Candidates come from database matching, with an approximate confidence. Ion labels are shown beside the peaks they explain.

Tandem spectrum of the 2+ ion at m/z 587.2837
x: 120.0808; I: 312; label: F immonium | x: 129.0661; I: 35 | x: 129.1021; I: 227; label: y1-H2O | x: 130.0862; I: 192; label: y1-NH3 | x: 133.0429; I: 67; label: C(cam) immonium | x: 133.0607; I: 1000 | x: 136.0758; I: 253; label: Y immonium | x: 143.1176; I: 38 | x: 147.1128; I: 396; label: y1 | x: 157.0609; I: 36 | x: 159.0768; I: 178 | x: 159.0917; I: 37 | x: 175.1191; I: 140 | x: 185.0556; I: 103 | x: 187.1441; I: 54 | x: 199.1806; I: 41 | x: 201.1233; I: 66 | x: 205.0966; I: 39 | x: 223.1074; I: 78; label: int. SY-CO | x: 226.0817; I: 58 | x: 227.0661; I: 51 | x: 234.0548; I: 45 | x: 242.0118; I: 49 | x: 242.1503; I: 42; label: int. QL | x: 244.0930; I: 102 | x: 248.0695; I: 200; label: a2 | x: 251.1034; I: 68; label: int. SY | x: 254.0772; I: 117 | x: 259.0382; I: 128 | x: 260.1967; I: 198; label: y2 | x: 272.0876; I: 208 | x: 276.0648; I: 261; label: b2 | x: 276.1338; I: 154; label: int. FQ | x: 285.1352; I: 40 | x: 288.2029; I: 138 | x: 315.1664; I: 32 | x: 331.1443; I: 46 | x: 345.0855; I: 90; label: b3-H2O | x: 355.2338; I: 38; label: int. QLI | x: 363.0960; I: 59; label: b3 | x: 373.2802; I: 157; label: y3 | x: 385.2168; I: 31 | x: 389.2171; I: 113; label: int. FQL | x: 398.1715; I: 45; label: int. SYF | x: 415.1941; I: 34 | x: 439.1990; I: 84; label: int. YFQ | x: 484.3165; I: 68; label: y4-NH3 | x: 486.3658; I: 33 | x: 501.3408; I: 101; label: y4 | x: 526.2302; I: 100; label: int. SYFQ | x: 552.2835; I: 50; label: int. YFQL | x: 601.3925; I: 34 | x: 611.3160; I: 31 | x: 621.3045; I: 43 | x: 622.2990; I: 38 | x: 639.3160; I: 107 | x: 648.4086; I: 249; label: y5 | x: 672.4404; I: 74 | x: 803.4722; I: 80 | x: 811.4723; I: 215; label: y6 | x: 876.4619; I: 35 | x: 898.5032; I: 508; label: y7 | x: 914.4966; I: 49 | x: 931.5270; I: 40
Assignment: DC[+57.0215]SYFQLIK
Match confidence: 99%
Share of listed intensity explained: 56%
Protein: Integrin beta (LOC127368572, A0A8P4KS23)
Position in protein: 682-690
Order not shown by the fragments: D1-C2
Likely co-fragmented peptide: DQQMADLILK (2+, m/z 587.81): b2 244.09, y4 486.37, y5 601.39, y7 803.47, y8 931.53

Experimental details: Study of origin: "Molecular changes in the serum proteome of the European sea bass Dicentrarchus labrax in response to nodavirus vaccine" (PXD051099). Sample species: Dicentrarchus labrax. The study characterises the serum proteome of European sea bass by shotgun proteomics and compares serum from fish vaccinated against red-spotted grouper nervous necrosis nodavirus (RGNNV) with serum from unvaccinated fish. Sample conditions: material: blood serum. Protein cleavage by trypsin. Instrument for these spectra: Orbitrap Exploris 480.